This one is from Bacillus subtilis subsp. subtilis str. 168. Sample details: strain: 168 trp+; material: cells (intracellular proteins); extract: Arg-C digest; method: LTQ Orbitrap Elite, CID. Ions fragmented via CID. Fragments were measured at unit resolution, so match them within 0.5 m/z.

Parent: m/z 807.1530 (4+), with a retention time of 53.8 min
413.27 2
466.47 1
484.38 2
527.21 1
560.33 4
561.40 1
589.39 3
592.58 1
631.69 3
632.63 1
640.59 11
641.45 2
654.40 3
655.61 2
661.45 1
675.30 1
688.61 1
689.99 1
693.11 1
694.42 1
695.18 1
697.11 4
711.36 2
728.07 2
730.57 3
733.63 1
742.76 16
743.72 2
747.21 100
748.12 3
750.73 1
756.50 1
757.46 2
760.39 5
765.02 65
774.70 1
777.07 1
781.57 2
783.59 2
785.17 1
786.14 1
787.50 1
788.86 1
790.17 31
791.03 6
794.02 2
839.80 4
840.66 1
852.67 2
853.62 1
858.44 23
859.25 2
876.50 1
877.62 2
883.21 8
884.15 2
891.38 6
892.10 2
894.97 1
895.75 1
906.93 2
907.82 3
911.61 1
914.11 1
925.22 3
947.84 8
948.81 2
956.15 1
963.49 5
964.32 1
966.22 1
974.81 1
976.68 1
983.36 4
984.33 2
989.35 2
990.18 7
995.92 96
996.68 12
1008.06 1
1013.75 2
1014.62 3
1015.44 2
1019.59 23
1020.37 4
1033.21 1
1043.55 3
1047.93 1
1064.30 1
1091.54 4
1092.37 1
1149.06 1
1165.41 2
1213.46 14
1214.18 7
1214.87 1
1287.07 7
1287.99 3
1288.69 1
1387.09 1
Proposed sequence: VAAPDTVFPFSQAESVWLPN[Deamidated]HKDVLETAR
Match probability: 75%
Could also be: VAAPDTVFPFSQ[Deamidated]AESVWLPNHKDVLETAR 10%
These differ only in where the modification sits.
Source protein: Pyruvate dehydrogenase E1 component subunit beta (pdhB, P21882) | Position in protein: 292-320 | Organism: Bacillus subtilis | Neutral mass: 3224.583 Da
Explained peaks for the first candidate:
y5 589.39
y11++ 640.59
b7 654.40
y13++ 790.17
y22+++ 858.44
y26+++ 995.92
y27+++ 1019.59
y21++ 1213.46